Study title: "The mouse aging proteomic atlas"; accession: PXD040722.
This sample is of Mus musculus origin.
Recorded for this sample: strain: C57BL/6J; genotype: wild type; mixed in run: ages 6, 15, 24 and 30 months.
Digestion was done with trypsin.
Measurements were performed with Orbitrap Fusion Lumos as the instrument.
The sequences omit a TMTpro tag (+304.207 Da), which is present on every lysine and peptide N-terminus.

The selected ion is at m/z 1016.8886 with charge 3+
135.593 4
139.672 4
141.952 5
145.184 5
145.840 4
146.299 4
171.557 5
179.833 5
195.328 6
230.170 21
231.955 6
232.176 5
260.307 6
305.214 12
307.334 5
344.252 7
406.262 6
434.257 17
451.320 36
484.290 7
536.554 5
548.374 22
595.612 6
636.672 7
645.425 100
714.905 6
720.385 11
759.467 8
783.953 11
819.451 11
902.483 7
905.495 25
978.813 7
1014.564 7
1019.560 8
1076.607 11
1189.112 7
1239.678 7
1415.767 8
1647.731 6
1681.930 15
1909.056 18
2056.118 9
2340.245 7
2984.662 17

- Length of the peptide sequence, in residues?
  It has 20 residues.

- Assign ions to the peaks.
  451.320,y1
548.374,y2
645.425,y3
759.467,y4
1239.678,y8
434.257,b1
720.385,b5
819.451,b6
1019.560,b8
783.953,b10^2
1681.930,b11
905.495,b12^2
1909.056,b13
2056.118,b14
1076.607,y7-64
902.483,b7-18
2340.245,b17-64
406.262,a1
305.214,tag ion

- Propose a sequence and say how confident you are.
  EGGATVTVKDDQVFSM[+15.9949]NPPK (prob. 99%)

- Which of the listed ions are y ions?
  y1, y2, y3, y4 and y8.

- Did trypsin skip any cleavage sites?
  1 in total, after K9.

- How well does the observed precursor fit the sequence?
  The mass error is +0.7 ppm, as the calculated m/z is 1016.8879.